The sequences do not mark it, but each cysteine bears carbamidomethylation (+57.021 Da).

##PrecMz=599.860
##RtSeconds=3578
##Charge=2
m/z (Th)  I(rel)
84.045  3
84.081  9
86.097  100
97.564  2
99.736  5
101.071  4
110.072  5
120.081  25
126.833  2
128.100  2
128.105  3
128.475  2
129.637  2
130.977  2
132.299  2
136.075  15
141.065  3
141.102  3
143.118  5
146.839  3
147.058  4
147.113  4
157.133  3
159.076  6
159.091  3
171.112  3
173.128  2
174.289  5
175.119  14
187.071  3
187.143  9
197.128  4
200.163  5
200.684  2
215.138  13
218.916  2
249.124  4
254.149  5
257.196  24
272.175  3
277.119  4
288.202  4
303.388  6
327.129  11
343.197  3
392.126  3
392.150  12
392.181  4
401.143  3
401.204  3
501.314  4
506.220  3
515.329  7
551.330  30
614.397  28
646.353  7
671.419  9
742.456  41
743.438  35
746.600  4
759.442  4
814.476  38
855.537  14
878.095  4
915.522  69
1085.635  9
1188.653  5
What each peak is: 84.045 [imm(E-H2O)], 86.097 [imm(L/I)], 143.118 [a2], 171.112 [b2], 175.119 [y1], 187.143 [internal-IT-CO], 197.128 [internal-IT-H2O], 215.138 [internal-IT], 288.202 [y2], 343.197 [internal-GITA], 401.204 [internal-TAEV], 515.329 [y4], 614.397 [y5], 743.438 [y6], 814.476 [y7], 915.522 [y8], 1085.635 [y10]
Suggested sequence: LGITAEVINLR [very strong]
Share of listed intensity explained: 51%; Cleavages seen: 9 of 10; Source protein: Pyruvate dehydrogenase E1 component subunit beta (A0A3Q0KBK2)

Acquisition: In terms of species, the sample is from Schistosoma mansoni. The sample: material: esophageal fragment of adult worm; time: adult, 45 days after mouse infection. Proteins were subjected to digestion with trypsin. Mass spectrometer: Q Exactive HF.